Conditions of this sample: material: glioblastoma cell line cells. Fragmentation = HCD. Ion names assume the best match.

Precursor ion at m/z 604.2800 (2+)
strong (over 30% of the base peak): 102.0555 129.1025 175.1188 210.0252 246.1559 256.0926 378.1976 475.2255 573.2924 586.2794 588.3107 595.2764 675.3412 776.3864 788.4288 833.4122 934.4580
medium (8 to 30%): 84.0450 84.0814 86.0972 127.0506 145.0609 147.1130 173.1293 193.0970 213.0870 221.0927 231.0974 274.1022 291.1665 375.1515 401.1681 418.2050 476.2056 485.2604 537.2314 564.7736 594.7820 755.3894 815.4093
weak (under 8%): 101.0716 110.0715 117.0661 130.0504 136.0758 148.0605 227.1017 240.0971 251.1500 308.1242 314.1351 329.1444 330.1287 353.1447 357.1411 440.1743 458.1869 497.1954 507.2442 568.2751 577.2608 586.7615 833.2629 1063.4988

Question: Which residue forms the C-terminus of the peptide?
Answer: R = arginine.

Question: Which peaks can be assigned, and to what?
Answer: 175.12: y1 +R, 246.16: y2 +A, 418.21: y4 +GD, 475.23: y5 +G, 588.31: y6 +I, 675.34: y7 +S, 776.39: y8 +T, 833.41: y9 +G, 934.46: y10 +T, 1063.50: y11 +Q(+0.98), 145.06: b2 +GS, 274.10: b3 +Q(+0.98), 375.15: b4 +T, 815.41: y9-18, 127.05: b2-18, 256.09: b3-18, 357.14: b4-18, 117.07: a2, 595.28: precursor-18^2+, 213.09: int(Q(+0.98)T-18), 231.10: int(Q(+0.98)T), 86.10: immonium L/I

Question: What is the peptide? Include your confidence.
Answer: GSQ(+0.98)TGTSIGGDAR
Chance of being right: 90%
Also possible: -

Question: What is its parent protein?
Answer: Synemin (SYNM, O15061), residues 383 to 395.